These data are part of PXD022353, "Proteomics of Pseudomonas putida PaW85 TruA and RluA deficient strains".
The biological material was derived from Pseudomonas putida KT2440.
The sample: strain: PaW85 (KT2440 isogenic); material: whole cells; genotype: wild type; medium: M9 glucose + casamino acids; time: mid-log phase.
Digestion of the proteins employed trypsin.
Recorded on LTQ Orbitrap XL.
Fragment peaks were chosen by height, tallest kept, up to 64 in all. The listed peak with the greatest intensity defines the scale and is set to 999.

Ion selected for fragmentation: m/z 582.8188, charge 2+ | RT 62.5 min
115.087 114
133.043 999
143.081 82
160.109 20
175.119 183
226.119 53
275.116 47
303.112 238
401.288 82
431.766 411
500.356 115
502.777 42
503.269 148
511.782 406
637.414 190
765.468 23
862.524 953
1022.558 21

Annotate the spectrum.
- immonium C(cam), 133.043
- y7, 862.524
- y7 2+, 431.766
- y8 2+, 511.782
- b3, 303.112
- y5, 637.414
- y1, 175.119
- y8-NH3 2+, 503.269
- y4, 500.356
- a2, 115.087
- b2, 143.081
- y3, 401.288
- PQ internal, 226.119
- a3, 275.116
- y6, 765.468
- y8, 1022.558

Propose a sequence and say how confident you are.
AAC(cam)PQHVLLR
Conf.: 0.99
Close rivals: none

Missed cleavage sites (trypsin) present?
No site was missed.

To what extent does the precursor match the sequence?
The computed m/z is 582.8190; the error is therefore -0.3 ppm.

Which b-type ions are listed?
b2 and b3.

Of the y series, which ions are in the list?
y1, y3, y4, y5, y6, y7 and y8.